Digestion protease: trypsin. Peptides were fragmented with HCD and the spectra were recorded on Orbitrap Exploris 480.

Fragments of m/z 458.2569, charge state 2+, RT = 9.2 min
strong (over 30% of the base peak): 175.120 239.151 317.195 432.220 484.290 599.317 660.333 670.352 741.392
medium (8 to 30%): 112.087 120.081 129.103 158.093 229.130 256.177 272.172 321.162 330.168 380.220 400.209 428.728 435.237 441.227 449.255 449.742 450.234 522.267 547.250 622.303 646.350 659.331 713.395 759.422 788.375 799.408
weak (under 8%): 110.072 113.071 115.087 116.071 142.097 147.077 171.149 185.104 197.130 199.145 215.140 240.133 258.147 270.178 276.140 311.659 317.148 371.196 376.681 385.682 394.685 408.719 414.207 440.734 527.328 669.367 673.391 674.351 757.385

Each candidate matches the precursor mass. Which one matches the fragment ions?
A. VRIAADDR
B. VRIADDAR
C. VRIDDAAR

Option C. In terms of matched b and y ions, the counts are 7 for A, 8 for B and 12 for C.

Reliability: 0.99
Peak labels: 175.120 (y1), 317.195 (y3), 432.220 (y4), 547.250 (y5), 660.333 (y6), 408.719 (y7^2), 256.177 (b2), 484.290 (b4), 599.317 (b5), 670.352 (b6), 741.392 (b7), 371.196 (b7^2), 158.093 (y1-NH3), 229.130 (y2-NH3), 414.207 (y4-H2O), 799.408 (y7-NH3), 400.209 (y7-NH3^2), 239.151 (b2-NH3), 713.395 (a7), 449.255 (parent-H2O^2), 449.742 (parent-NH3^2), 112.087 (imm R-NH3)